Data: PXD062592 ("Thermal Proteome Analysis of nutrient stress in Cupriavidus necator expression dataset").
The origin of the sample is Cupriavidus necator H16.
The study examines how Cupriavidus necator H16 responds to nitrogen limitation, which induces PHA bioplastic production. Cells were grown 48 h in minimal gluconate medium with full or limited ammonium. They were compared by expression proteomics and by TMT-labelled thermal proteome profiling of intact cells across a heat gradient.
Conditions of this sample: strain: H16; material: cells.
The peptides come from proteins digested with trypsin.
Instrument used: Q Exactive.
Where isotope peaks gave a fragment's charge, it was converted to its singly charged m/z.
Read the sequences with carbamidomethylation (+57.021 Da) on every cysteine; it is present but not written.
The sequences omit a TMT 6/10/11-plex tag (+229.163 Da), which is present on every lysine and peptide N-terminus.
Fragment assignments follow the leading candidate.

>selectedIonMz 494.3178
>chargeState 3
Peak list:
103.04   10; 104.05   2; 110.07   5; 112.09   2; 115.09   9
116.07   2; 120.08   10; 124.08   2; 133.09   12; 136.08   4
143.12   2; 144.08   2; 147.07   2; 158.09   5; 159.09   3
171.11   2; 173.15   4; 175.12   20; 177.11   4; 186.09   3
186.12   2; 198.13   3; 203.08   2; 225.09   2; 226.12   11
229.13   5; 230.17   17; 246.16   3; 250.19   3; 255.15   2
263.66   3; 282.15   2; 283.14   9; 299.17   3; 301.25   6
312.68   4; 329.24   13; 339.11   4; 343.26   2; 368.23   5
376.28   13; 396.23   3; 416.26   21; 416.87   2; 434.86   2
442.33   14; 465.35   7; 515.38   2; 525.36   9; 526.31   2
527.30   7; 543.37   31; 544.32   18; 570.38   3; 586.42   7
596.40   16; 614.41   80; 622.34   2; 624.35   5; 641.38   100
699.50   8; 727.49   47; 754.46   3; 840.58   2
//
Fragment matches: 175.12 -> y1 +R | 246.16 -> y2 +A | 416.26 -> y4 +GI | 544.32 -> y5 +Q | 641.38 -> y6 +P | 754.46 -> y7 +L | 329.24 -> b1 +V | 442.33 -> b2 +L | 543.37 -> b3 +T | 614.41 -> b4 +A | 727.49 -> b5 +L | 840.58 -> b6 +L | 158.09 -> y1-NH3 | 229.13 -> y2-NH3 | 527.30 -> y5-NH3 | 624.35 -> y6-NH3 | 312.68 -> y6-NH3^2 | 525.36 -> b3-H2O | 596.40 -> b4-H2O | 301.25 -> a1 | 515.38 -> a3 | 586.42 -> a4 | 699.50 -> a5 | 143.12 -> int(GI-CO) | 171.11 -> int(GI) | 186.09 -> int(QG) | 198.13 -> int(PQ-CO) | 226.12 -> int(PQ) | 283.14 -> int(PQG) | 299.17 -> int(QGI) | 396.23 -> int(LPQG) | 112.09 -> imm R-NH3 | 230.17 -> cleaved tag
Potential peptides:
#1 VLTALLPQGIAR - 99%
PTMs: only the fixed ones | Elemental formula: C65[13C]4H122N17[15N]O17 | Monoisotopic mass: 1479.9340 Da | Explained intensity: 79% | Backbone bonds with an ion: 10 of 11 | Protein match: Site-2 protease family protein (H16_A1202, Q0KCC8) | Position in protein: 160-171 | Residues whose order the peaks leave open: G9-I10